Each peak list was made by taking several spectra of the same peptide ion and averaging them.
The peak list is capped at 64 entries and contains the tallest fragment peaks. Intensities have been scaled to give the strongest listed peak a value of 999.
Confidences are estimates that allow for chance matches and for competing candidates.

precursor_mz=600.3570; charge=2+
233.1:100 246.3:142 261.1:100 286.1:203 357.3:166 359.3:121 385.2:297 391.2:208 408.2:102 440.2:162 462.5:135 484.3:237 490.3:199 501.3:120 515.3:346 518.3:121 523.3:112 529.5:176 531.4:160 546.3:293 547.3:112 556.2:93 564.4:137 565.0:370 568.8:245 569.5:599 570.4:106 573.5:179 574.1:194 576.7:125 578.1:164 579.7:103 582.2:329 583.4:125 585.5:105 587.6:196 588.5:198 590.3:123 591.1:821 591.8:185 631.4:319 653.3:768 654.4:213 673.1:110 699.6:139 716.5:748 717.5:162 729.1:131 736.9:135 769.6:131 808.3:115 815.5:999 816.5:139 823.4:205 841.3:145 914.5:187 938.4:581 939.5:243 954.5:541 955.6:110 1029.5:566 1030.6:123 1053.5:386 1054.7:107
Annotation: 815.5 y7, 591.1 p-H2O^2+, 716.5 y6, 569.5 y5, 1029.5 y9, 954.5 b9, 1053.5 b10, 565.0 y10^2+, 515.3 y9^2+, 631.4 b6, 385.2 b4, 484.3 b5, 823.4 b8-H2O, 286.1 b3, 914.5 y8, 357.3 a4, 717.5 y6 isotope, 841.3 b8, 246.3 y2, 816.5 y7 isotope, 1030.6 y9 isotope, 359.3 y3, 955.6 b9 isotope, 1054.7 b10 isotope, 570.4 y5 isotope
Likeliest peptide: AVDVVM(+15.99)PLLVK
Confidence in the match: confident, 99%
Close rivals: none
Calculated monoisotopic mass: 1198.6995 Da
Protein: Uncharacterized protein C1105.01 (SPBC1105.01, Q9Y824)
Location: 135-145
Protein's organism: Schizosaccharomyces pombe
Stretches of unproven order: P7-L8

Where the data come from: The specimen is from Schizosaccharomyces pombe. The spectra were recorded with CID fragmentation. Fragment masses are of low resolution, good to about 0.5 m/z.